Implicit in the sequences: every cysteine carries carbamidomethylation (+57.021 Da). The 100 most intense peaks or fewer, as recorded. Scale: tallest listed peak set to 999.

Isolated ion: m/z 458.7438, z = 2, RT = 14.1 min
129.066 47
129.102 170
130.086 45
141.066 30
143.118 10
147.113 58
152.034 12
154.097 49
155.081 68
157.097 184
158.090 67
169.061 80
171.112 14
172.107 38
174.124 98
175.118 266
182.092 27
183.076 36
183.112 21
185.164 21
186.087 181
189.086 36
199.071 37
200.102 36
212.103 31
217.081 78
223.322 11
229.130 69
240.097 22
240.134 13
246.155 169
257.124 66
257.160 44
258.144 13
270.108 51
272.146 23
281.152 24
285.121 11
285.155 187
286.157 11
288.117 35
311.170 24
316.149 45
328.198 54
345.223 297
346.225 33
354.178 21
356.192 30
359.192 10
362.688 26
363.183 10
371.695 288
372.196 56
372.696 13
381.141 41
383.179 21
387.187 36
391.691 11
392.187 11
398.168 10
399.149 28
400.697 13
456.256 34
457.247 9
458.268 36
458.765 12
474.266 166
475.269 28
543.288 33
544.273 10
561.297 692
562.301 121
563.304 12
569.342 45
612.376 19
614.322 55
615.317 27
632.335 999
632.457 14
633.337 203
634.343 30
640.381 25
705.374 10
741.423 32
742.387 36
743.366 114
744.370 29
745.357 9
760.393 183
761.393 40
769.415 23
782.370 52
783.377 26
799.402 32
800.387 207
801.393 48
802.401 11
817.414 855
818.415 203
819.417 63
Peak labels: 175.118 -> y1, 246.155 -> y2, 345.223 -> y3, 474.266 -> y4, 561.297 -> y5, 281.152 -> y5++, 632.335 -> y6, 760.393 -> y7, 817.414 -> y8, 157.097 -> b2, 285.155 -> b3, 356.192 -> b4, 158.090 -> y1-NH3, 229.130 -> y2-NH3, 328.198 -> y3-NH3, 456.256 -> y4-H2O, 543.288 -> y5-H2O, 544.273 -> y5-NH3, 272.146 -> y5-H2O++, 614.322 -> y6-H2O, 742.387 -> y7-H2O, 743.366 -> y7-NH3, 371.695 -> y7-H2O++, 799.402 -> y8-H2O, 800.387 -> y8-NH3, 400.697 -> y8-NH3++, 129.102 -> a2, 257.160 -> a3, 143.118 -> internal VA-CO, 171.112 -> internal VA, 172.107 -> internal QA-CO, 186.087 -> internal GQ, 189.086 -> internal SE-CO, 199.071 -> internal SE-H2O, 200.102 -> internal QA, 217.081 -> internal SE, 257.124 -> internal GQA, 270.108 -> internal ASE-H2O, 288.117 -> internal ASE, 316.149 -> internal SEV, 387.187 -> internal ASEV, 286.157 -> b3 M+1, 346.225 -> y3 M+1, 372.196 -> y7-H2O++ M+1, 372.696 -> y7-H2O++ M+2, 475.269 -> y4 M+1, 562.301 -> y5 M+1, 563.304 -> y5 M+2, 633.337 -> y6 M+1, 634.343 -> y6 M+2, 744.370 -> y7-NH3 M+1, 761.393 -> y7 M+1, 801.393 -> y8-NH3 M+1, 802.401 -> y8-NH3 M+2, 818.415 -> y8 M+1, 819.417 -> y8 M+2
Proposed peptide: VGQASEVAR (confidence 0.99)
Modified residues: none; Matched intensity: 85%; Backbone bonds with an ion: 8 of 8; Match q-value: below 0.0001; Measured neutral mass: 915.473 Da; Stretches of unproven order: none

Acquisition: Organism(s): Mus musculus. Experimental condition: material: male germ cells; time: round spermatids; fraction: fraction 1. Proteolytic enzyme: trypsin. MS/MS on Q Exactive HF, fragmentation by HCD.